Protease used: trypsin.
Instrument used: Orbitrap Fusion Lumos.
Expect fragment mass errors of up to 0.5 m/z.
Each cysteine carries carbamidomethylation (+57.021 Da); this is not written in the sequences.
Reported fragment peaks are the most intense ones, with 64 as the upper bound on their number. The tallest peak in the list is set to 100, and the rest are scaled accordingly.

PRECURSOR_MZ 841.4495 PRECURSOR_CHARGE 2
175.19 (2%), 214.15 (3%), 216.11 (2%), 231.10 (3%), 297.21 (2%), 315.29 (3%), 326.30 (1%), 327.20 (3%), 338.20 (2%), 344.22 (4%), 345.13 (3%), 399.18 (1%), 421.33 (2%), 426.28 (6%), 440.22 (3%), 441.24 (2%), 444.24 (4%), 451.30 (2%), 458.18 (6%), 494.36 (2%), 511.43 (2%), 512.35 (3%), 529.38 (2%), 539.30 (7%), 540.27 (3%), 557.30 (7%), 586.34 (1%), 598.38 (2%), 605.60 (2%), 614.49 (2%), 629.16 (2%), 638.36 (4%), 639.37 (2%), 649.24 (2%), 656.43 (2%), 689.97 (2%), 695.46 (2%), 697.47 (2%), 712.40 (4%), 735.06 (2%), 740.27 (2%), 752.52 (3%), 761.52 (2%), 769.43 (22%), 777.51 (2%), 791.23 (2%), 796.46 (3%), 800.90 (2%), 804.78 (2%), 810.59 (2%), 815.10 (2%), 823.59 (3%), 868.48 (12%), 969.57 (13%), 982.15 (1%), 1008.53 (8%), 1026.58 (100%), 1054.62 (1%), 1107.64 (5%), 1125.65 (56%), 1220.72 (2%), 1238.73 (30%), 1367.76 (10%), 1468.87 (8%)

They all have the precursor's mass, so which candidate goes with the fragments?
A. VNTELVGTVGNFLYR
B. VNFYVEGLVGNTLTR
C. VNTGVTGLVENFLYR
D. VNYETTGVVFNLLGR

Option A: VNTELVGTVGNFLYR. Matched fragment ions of the b and y series: 19 for A, 5 for B, 11 for C and 6 for D.

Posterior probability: 0.99
Identified fragments: 175.19 y1 | 214.15 b2 | 297.21 b3-H2O | 315.29 b3 | 338.20 y2 | 426.28 b4-H2O | 444.24 b4 | 451.30 y3 | 529.38 a5 | 539.30 b5-H2O | 557.30 b5 | 598.38 y4 | 638.36 b6-H2O | 656.43 b6 | 712.40 y5 | 752.52 y6-NH3 | 769.43 y6 | 796.46 b8-H2O | 868.48 y7 | 969.57 y8 | 1008.53 y9-H2O | 1026.58 y9 | 1107.64 y10-H2O | 1125.65 y10 | 1220.72 y11-H2O | 1238.73 y11 | 1367.76 y12 | 1468.87 y13